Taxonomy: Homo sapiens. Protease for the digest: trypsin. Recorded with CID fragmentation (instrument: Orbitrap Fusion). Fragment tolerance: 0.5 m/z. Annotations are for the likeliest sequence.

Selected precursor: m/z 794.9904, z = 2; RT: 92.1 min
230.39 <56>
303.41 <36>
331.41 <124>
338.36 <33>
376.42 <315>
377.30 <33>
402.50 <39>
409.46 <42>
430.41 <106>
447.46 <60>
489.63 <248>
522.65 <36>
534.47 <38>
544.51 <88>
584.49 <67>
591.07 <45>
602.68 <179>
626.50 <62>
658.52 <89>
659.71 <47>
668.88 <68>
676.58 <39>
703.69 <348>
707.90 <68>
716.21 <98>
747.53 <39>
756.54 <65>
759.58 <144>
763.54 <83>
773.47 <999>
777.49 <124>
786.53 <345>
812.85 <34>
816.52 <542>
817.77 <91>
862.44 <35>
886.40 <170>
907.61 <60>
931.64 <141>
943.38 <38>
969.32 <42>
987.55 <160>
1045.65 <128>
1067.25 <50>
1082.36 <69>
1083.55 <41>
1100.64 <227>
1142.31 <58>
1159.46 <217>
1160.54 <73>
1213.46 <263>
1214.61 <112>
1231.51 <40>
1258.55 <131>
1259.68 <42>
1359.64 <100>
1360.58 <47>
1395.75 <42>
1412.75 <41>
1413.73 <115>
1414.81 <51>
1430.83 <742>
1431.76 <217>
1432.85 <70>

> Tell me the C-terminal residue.
K, lysine.

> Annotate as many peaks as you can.
b5+ 773.47
y5+ 816.52
y4+ 703.69
y1+ 376.42
y2+ 489.63
b8+ 1100.64
y8+ 1159.46
y3+ 602.68
b6+ 886.40
b7+ 987.55
y6+ 931.64
y9+ 1258.55
y7+ 1045.65
b1+ 331.41
b2+ 430.41
b4+ 658.52
b3+ 544.51
y8+ 13C 1160.54
y3-H2O+ 584.49
b5-NH3+ 756.54
b4+ 13C 659.71
y9+ 13C 1259.68
a2+ 402.50
a1+ 303.41
y1+ 13C 377.30

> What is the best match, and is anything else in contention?
(tmt)-TVNNDITLLK(tmt)
P(correct): 0.99

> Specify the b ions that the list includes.
b1, b2, b3, b4, b5, b6, b7 and b8.

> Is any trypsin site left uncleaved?
The peptide contains none.